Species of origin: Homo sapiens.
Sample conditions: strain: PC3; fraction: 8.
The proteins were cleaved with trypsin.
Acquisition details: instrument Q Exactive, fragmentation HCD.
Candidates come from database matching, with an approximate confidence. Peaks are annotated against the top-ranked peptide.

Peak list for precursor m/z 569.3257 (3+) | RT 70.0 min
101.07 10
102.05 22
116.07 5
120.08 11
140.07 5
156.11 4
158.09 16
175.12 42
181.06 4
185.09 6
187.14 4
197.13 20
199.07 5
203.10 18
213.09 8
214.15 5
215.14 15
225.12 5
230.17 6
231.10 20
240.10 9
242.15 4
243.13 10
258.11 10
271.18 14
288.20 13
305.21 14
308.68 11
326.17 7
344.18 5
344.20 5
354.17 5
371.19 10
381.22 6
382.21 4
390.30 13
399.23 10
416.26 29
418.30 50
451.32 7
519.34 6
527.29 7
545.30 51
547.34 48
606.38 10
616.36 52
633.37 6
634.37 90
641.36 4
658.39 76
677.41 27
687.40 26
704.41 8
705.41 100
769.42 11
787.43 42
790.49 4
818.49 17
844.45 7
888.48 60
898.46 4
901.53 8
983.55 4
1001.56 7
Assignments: y1 (175.12) | y2 (288.20) | y3 (416.26) | y4 (545.30) | y5 (658.39) | y6 (787.43) | y7 (888.48) | y8 (1001.56) | b1 (418.30) | b2 (547.34) | b3 (634.37) | b4 (705.41) | b5 (818.49) | y1-NH3 (158.09) | y2-NH3 (271.18) | y3-NH3 (399.23) | y4-H2O (527.29) | y5-NH3 (641.36) | y6-H2O (769.42) | y8-H2O (983.55) | b3-H2O (616.36) | b4-H2O (687.40) | b6-H2O (901.53) | a1 (390.30) | a2 (519.34) | a3 (606.38) | a4 (677.41) | a5 (790.49) | internal LT-CO (187.14) | internal LT-H2O (197.13) | internal TE-CO (203.10) | internal TE-H2O (213.09) | internal QL-CO (214.15) | internal LT (215.14) | internal EL-H2O (225.12) | internal TE (231.10) | internal EQ-H2O (240.10) | internal QL (242.15) | internal EL (243.13) | internal EQ (258.11) | internal LTE-H2O (326.17) | internal LTE (344.18) | internal LEQ (371.19) | immonium Q (101.07) | immonium E (102.05) | intact tag (305.21)
Best candidate: (+304.21)-LESALTELEQLR (0.99)
Modified residues: a TMTpro tag on the N-terminus | Matched intensity: 90% | Cleavages seen: 11 of 11 | From protein: Nucleoprotein TPR (TPR, P12270) | Protein positions: 583-594 | Observed mass: 1704.955 Da | Order taken from the database: none